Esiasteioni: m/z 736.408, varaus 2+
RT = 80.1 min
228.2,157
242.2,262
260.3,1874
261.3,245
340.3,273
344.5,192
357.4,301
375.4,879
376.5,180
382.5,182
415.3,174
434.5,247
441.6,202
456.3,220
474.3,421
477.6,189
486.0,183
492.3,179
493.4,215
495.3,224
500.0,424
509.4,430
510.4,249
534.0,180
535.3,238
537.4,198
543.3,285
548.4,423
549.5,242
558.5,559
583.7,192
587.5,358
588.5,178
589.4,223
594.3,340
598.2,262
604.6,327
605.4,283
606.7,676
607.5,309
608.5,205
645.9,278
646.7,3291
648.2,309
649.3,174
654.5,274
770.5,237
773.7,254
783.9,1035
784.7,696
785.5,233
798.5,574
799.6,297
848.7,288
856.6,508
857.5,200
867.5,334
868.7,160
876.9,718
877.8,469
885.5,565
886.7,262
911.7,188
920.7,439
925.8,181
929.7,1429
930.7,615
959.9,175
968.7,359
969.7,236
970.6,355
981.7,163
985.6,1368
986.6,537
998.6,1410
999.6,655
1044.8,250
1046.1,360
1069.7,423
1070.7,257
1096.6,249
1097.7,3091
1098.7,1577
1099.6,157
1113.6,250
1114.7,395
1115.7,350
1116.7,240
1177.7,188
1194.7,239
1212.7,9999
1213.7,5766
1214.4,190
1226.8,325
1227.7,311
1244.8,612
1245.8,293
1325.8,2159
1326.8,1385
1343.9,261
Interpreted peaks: 260.3 (y(2) +LK), 375.4 (y(3) +D), 474.3 (y(4) +V), 587.5 (y(5) +L), 929.7 (y(8) +RVS), 1044.8 (y(9) +D), 1244.8 (y(11) +EA), 228.2 (b(2) +VQ), 543.3 (b(5) +EAD), 798.5 (b(7) +RV), 885.5 (b(8) +S), 998.6 (b(9) +L), 1097.7 (b(10) +V), 1212.7 (b(11) +D), 1325.8 (b(12) +L), 242.2 (y(2)-H2O), 1226.8 (y(11)-H2O), 340.3 (b(3)-NH3), 867.5 (b(8)-H2O), 1194.7 (b(11)-H2O), 770.5 (a(7)), 970.6 (a(9)), 1069.7 (a(10)), 376.5 (y(3)+i), 588.5 (y(5)+i), 799.6 (b(7)+i), 868.7 (b(8)-H2O+i), 886.7 (b(8)+i), 930.7 (y(8)+i), 999.6 (b(9)+i), 1213.7 (b(11)+i), 1245.8 (y(11)+i), 1326.8 (b(12)+i)
Interpretation: VQEADRVSLVDLK (prob. 99%)
Modified residues: none
Chemical formula: C63H110N18O22
Calculated monoisotopic mass: 1470.8042 Da
Bonds covered: 9 of 12
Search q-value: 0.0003
Protein's organism: Bdellovibrio bacteriovorus
Measured neutral mass: 1470.801 Da

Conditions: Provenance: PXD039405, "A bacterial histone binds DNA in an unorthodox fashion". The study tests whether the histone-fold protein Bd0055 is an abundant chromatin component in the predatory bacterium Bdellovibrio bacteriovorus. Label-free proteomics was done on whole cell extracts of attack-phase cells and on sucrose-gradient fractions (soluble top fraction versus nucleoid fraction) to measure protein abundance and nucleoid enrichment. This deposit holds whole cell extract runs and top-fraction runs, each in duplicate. Whole cell extracts or sucrose-gradient fractions digested with LysC/trypsin (iST PreOmics kit); nano-LC C18 with DMSO/formic acid gradients; data-dependent positive mode on Q Exactive (HCD) or LTQ Orbitrap Velos (CID); MaxQuant label-free quantification. Sample conditions: organism: Bdellovibrio bacteriovorus; material: cells; extract: sucrose gradient top fraction (soluble cytosolic proteins); method: LTQ Orbitrap Velos, CID, 120 min stepped gradient. Protease: trypsin. The method of fragmentation was CID. The fragment scans are low resolution (about ±0.5 m/z).